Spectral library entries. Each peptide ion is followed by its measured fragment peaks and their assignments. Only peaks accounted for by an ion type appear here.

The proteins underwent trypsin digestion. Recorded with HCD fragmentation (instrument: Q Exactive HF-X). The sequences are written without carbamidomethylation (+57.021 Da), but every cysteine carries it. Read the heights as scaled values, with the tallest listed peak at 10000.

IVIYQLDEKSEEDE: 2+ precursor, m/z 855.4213
101.073 <596> <Q immonium>
136.077 <1398> <Y immonium>
148.062 <1146> <y1>
185.167 <5513> <a2>
213.163 <10000> <b2>
245.080 <696> <y2-H2O>
249.163 <1366> <int(IY-CO)>
263.091 <1711> <y2>
277.158 <993> <int(IY)>
292.133 <1296> <int(YQ)>
326.248 <3228> <b3>
405.218 <1685> <int(IYQ)>
461.317 <496> <a4>
489.314 <547> <b4>
504.287 <479> <int(VIYQ)>
617.373 <677> <b5>
718.296 <516> <y6-H2O>
736.307 <1056> <y6>
865.353 <1228> <y7>
980.381 <1948> <y8>
1093.468 <2253> <y9>
1189.661 <670> <b10>
1204.503 <1065> <y10-NH3>
1221.526 <1142> <y10>
1384.593 <2352> <y11>
1497.673 <1182> <y12>
Match probability: 0.99

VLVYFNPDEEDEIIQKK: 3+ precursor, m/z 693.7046
120.083 <1796> <F immonium>
129.104 <830> <y1-H2O>
136.078 <3660> <Y immonium>
147.115 <831> <y1>
185.167 <10000> <a2>
213.163 <8960> <b2>
234.127 <682> <int(FN-CO)>
235.147 <2224> <int(VY-CO)>
262.122 <1323> <int(FN)>
263.143 <2179> <int(VY)>
275.211 <724> <y2>
283.148 <1445> <int(YF-CO)>
311.143 <1185> <int(YF)>
312.232 <1074> <b3>
403.272 <739> <y3>
410.213 <650> <int(VYF)>
425.186 <859> <int(YFN)>
516.357 <882> <y4>
663.340 <403> <y11-H2O(2+)>
672.347 <4053> <y11(2+)>
720.856 <419> <y12-NH3(2+)>
729.368 <2188> <y12(2+)>
758.485 <501> <y6>
802.902 <1525> <y13(2+)>
873.516 <407> <y7>
884.437 <1741> <y14(2+)>
933.973 <1140> <y15(2+)>
1002.559 <625> <y8>
1131.595 <482> <y9>
1343.687 <3225> <y11>
1457.726 <576> <y12>
Match probability: 0.99

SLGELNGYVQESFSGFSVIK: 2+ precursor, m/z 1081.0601
120.083 <2115> <F immonium>
136.078 <2642> <Y immonium>
147.115 <2952> <y1>
173.131 <4929> <a2>
187.074 <3374> <int(GE)>
201.126 <4722> <b2>
228.137 <2172> <int(LN)>
258.148 <3391> <b3>
260.200 <3657> <y2>
300.160 <4719> <int(LGE)>
369.181 <3384> <b4-H2O>
387.193 <6934> <b4>
446.304 <4817> <y4>
500.282 <2822> <b5>
597.298 <2205> <b6-NH3>
650.397 <3591> <y6>
654.319 <3467> <b7-NH3>
884.501 <3560> <y8>
971.532 <6841> <y9>
1100.575 <5698> <y10>
1211.613 <4016> <y11-NH3>
1228.637 <9980> <y11>
1327.706 <10000> <y12>
1547.797 <5186> <y14>
1661.825 <3745> <y15>
1662.842 <4814> <y15 M+1>
Match probability: 0.99